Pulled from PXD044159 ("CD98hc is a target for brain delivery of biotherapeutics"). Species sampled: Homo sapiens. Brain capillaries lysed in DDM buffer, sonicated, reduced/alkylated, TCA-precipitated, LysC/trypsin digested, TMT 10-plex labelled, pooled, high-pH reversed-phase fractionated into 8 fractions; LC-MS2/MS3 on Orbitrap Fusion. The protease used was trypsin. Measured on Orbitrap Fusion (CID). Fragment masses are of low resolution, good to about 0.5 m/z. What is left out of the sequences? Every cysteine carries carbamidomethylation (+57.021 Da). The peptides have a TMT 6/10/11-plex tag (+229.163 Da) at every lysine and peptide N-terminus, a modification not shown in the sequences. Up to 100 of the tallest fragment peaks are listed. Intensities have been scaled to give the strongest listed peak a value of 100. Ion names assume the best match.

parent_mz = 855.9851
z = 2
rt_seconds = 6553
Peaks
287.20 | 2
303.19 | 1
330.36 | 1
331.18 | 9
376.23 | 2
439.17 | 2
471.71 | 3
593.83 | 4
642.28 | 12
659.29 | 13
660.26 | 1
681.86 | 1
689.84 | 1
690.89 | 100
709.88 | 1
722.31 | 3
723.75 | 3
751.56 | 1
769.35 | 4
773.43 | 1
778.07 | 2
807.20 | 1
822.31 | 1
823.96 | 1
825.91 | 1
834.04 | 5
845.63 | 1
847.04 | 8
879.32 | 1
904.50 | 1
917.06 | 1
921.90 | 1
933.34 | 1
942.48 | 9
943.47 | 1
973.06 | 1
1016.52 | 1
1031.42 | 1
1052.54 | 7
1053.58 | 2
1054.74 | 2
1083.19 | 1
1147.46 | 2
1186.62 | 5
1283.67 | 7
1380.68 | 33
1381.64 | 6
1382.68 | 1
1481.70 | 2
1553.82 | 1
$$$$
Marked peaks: 376.23 y1, 659.29 y3, 942.48 y6, 471.71 y6^2, 1186.62 y8, 593.83 y8^2, 1283.67 y9, 1380.68 y10, 690.89 y10^2, 331.18 b1, 769.35 b5, 1052.54 b8, 642.28 y9^2 or y3-17, 847.04 parent-18^2, 660.26 y3 isotope, 943.47 y6 isotope, 1053.58 b8 isotope, 1381.64 y10 isotope
ID: TPPPFPGEPWK, firm, 99%
Elemental formula: C78[13C]8H125N15[15N]2O19
Mass error: +0.6 ppm
Share of listed intensity explained: 82%
Precursor neutral mass: 1709.956 Da